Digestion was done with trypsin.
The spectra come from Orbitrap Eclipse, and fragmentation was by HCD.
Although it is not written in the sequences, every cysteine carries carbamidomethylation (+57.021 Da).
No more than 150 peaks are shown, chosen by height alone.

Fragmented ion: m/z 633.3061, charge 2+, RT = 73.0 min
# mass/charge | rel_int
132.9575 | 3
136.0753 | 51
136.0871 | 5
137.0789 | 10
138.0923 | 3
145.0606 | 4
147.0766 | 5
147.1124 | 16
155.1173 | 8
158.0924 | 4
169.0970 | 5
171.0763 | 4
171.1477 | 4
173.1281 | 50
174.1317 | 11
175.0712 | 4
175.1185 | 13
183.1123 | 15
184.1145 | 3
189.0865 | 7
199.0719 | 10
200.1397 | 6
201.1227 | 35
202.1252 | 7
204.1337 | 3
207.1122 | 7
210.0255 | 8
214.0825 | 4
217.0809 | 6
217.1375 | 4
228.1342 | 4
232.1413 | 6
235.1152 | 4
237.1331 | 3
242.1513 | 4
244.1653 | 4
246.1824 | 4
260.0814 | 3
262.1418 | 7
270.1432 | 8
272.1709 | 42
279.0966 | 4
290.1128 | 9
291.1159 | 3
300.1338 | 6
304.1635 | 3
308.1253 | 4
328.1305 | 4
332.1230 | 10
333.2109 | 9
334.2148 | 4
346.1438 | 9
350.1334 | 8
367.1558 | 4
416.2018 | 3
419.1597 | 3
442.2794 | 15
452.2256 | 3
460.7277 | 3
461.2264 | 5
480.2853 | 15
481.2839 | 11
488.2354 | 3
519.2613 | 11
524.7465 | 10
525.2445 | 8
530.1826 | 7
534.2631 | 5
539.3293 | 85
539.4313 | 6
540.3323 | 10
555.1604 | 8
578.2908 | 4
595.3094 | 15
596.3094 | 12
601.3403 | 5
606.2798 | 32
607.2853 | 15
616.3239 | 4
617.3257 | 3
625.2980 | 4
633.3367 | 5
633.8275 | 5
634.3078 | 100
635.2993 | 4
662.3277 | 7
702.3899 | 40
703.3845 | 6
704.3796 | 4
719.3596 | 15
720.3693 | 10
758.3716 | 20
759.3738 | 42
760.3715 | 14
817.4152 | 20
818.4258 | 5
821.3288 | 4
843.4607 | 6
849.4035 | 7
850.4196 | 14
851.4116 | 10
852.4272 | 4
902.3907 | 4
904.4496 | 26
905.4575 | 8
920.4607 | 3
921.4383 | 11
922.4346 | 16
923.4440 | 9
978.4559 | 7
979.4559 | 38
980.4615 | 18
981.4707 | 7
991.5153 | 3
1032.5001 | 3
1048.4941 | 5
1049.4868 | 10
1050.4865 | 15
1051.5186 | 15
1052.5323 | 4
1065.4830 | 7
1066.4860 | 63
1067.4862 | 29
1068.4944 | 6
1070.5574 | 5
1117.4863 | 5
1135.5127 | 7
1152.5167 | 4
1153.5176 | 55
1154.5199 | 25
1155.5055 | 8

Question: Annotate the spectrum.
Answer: 147.1124 = y1; 246.1824 = y2; 333.2109 = y3; 480.2853 = y4; 595.3094 = y5; 758.3716 = y6; 921.4383 = y7; 461.2264 = y7^2+; 978.4559 = y8; 1065.4830 = y9; 1152.5167 = y10; 201.1227 = b2; 578.2908 = y5-17; 1135.5127 = y10-17; 183.1123 = b2-18; 270.1432 = b3-18; 173.1281 = a2; 290.1128 = internal SGY-18; 308.1253 = internal SGY; 332.1230 = internal DFS-18; 350.1334 = internal DFS; 136.0753 = Y immonium; 137.0789 = Y immonium 13C; 174.1317 = a2 13C; 184.1145 = b2-18 13C; 202.1252 = b2 13C; 291.1159 = internal SGY-18 13C; 334.2148 = y3 13C; 596.3094 = y5 13C

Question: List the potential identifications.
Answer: LSSGYYDFSVK (confidence 0.99)